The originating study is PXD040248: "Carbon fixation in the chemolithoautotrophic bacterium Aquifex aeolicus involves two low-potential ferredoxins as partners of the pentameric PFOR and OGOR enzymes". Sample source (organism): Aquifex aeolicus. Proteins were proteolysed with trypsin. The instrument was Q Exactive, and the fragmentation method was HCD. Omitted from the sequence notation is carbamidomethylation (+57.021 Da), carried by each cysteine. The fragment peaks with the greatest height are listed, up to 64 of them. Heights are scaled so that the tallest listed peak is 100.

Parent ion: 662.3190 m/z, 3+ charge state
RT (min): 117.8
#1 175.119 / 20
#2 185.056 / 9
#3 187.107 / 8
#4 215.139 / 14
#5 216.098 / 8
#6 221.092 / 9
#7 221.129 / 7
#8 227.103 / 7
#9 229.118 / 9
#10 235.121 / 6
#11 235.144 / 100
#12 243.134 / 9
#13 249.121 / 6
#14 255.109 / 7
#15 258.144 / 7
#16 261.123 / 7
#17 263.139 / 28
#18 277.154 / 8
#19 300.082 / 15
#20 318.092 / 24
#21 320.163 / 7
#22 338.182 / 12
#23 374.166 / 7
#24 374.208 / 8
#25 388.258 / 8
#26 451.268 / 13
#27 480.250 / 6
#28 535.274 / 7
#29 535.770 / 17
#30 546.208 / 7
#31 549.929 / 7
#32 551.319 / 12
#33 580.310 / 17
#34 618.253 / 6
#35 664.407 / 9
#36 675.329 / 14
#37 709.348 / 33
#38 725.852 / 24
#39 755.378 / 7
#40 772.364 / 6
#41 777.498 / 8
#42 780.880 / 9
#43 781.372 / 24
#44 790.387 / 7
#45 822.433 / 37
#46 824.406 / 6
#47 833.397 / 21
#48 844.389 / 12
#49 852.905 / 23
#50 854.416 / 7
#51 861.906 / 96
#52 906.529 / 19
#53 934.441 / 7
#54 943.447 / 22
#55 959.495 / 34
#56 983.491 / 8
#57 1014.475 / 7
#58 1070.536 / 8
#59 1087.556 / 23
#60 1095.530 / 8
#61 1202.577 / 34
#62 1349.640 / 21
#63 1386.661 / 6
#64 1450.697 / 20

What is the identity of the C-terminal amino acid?
That is arginine (R).

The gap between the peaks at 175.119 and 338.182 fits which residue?
The observed gap, 163.063, agrees with the residue mass of tyrosine (Y), 163.063.

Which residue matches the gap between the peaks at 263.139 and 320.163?
A residue mass of 57.021, that of glycine (G), matches the observed gap of 57.024.

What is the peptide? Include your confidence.
VYGSQTFDQHLEELYR, probability 99%

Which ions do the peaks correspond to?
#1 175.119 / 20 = y1
#2 185.056 / 9 = ?
#3 187.107 / 8 = ?
#4 215.139 / 14 = internal-LE-CO
#5 216.098 / 8 = internal-SQ
#6 221.092 / 9 = internal-YG
#7 221.129 / 7 = internal-TF-CO
#8 227.103 / 7 = ?
#9 229.118 / 9 = ?
#10 235.121 / 6 = ?
#11 235.144 / 100 = a2
#12 243.134 / 9 = internal-LE
#13 249.121 / 6 = internal-TF
#14 255.109 / 7 = ?
#15 258.144 / 7 = ?
#16 261.123 / 7 = ?
#17 263.139 / 28 = b2
#18 277.154 / 8 = internal-LY
#19 300.082 / 15 = ?
#20 318.092 / 24 = ?
#21 320.163 / 7 = b3
#22 338.182 / 12 = y2
#23 374.166 / 7 = internal-GSQT
#24 374.208 / 8 = ?
#25 388.258 / 8 = ?
#26 451.268 / 13 = y3
#27 480.250 / 6 = y7(2+)
#28 535.274 / 7 = y8-H2O(2+)
#29 535.770 / 17 = y8-NH3(2+)
#30 546.208 / 7 = ?
#31 549.929 / 7 = ?
#32 551.319 / 12 = ?
#33 580.310 / 17 = y4
#34 618.253 / 6 = ?
#35 664.407 / 9 = ?
#36 675.329 / 14 = y10(2+)
#37 709.348 / 33 = y5
#38 725.852 / 24 = y11(2+)
#39 755.378 / 7 = ?
#40 772.364 / 6 = ?
#41 777.498 / 8 = ?
#42 780.880 / 9 = y12-H2O(2+)
#43 781.372 / 24 = y12-NH3(2+)
#44 790.387 / 7 = ?
#45 822.433 / 37 = y6
#46 824.406 / 6 = ?
#47 833.397 / 21 = y13(2+)
#48 844.389 / 12 = ?
#49 852.905 / 23 = y14-H2O(2+)
#50 854.416 / 7 = ?
#51 861.906 / 96 = y14(2+)
#52 906.529 / 19 = ?
#53 934.441 / 7 = y15-H2O(2+)
#54 943.447 / 22 = y15(2+)
#55 959.495 / 34 = y7
#56 983.491 / 8 = ?
#57 1014.475 / 7 = ?
#58 1070.536 / 8 = y8-NH3
#59 1087.556 / 23 = y8
#60 1095.530 / 8 = ?
#61 1202.577 / 34 = y9
#62 1349.640 / 21 = y10
#63 1386.661 / 6 = ?
#64 1450.697 / 20 = y11

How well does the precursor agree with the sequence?
Against the calculated m/z of 662.3182, the error is +1.3 ppm.

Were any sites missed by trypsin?
None.